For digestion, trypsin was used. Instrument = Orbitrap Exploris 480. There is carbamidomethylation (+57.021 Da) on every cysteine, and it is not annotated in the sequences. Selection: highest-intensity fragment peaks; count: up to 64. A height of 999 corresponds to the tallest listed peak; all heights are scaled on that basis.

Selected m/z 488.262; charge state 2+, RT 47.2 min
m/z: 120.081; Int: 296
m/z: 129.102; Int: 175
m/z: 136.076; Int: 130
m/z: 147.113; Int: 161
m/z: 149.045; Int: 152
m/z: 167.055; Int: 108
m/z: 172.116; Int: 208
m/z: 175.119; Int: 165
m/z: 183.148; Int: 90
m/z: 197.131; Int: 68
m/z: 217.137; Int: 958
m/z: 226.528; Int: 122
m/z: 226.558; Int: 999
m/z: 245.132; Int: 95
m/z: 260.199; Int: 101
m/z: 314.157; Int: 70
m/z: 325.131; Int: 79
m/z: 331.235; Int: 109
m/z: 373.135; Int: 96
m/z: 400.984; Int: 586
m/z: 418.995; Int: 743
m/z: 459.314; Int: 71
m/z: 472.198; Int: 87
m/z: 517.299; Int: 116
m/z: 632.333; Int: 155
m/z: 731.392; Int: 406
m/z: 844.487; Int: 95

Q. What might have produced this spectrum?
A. MIVDADALK
Match confidence: very strong
Close rivals: none found

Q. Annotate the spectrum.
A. 217.137 (a2); 731.392 (y7); 129.102 (y1-H2O); 147.113 (y1); 632.333 (y6); 517.299 (y5); 331.235 (y3); 260.199 (y2); 373.135 (internal DADA); 844.487 (y8); 245.132 (b2)